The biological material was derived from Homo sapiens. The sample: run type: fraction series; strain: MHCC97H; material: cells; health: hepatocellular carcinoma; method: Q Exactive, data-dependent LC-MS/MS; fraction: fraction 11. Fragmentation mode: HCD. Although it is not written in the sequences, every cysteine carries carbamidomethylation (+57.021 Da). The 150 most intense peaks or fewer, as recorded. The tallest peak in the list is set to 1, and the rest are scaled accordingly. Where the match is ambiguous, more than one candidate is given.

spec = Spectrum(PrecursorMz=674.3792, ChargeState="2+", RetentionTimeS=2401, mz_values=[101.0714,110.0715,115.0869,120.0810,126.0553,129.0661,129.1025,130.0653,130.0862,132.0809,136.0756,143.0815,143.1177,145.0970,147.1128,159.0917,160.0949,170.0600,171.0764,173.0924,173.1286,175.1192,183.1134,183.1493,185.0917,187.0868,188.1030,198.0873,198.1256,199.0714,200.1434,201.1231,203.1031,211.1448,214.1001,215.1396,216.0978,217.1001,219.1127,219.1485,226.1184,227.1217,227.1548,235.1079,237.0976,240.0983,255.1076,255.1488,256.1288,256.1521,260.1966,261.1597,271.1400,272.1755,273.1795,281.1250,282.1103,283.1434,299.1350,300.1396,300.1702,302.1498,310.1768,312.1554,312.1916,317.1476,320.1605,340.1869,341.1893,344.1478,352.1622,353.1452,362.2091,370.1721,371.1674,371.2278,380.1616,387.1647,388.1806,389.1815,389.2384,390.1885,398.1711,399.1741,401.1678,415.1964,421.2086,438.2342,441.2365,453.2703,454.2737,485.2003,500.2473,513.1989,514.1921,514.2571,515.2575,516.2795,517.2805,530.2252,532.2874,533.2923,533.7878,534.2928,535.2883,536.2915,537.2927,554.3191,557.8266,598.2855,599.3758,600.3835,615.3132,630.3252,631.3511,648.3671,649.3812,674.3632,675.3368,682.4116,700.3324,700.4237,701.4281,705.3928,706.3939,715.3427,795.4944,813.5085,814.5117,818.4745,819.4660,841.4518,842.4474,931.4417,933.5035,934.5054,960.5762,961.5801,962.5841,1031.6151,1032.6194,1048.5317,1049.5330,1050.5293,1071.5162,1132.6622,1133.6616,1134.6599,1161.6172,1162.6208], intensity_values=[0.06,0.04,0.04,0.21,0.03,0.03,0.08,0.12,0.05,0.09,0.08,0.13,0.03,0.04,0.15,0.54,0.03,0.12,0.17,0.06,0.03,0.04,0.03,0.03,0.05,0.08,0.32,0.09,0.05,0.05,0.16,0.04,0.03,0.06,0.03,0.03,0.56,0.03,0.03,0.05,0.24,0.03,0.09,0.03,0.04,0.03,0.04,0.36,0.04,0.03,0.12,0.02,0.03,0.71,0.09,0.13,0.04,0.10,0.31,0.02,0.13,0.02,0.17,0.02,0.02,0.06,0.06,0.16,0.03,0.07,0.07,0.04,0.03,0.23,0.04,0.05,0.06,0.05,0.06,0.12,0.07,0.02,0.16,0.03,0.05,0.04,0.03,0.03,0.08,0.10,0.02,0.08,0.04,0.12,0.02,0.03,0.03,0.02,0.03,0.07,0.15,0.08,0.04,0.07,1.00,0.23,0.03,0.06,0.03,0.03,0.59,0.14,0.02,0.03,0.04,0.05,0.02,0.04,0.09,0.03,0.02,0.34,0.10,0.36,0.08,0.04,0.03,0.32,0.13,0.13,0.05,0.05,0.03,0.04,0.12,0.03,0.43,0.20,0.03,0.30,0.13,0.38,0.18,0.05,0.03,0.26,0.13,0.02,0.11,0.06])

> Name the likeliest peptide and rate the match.
NTTAFLTPLEIK, probability 99%

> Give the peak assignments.
120.0810 imm(F) | 129.1025 y1-H2O | 130.0862 y1-NH3 | 147.1128 y1 | 188.1030 a2 | 198.0873 b2-H2O | 199.0714 b2-NH3 | 216.0978 b2 | 217.1001 b2 iso1 | 260.1966 y2 | 299.1350 b3-H2O | 300.1396 b3-H2O iso1 | 302.1498 int. TAF-H2O | 312.1916 int. LTP | 317.1476 b3 | 320.1605 int. TAF | 340.1869 int. PLE | 341.1893 int. PLE iso1 | 362.2091 int. FLT | 370.1721 b4-H2O | 371.2278 y3-H2O | 388.1806 b4 | 389.2384 y3 | 421.2086 int. TTAF | 441.2365 int. TPLE | 453.2703 int. PLEI | 454.2737 int. PLEI iso1 | 557.8266 y10-H2O++ | 599.3758 y5 | 600.3835 y5 iso1 | 630.3252 b6-H2O | 682.4116 y6-H2O | 700.4237 y6 | 701.4281 y6 iso1 | 795.4944 y7-H2O | 813.5085 y7 | 814.5117 y7 iso1 | 960.5762 y8 | 961.5801 y8 iso1 | 962.5841 y8 iso2 | 1031.6151 y9 | 1032.6194 y9 iso1 | 1132.6622 y10 | 1133.6616 y10 iso1 | 1134.6599 y10 iso2
Further peaks fit a co-eluting peptide: WLDDIGLPQYK, charge 2, m/z 674.35; its peaks: 300.1702 b2 | 310.1768 y2 | 415.1964 b3 | 438.2342 y3 | 530.2252 b4 | 535.2883 y4 | 648.3671 y5 | 700.3324 b6 | 705.3928 y6 | 818.4745 y7 | 933.5035 y8 | 1048.5317 y9 | 1161.6172 y10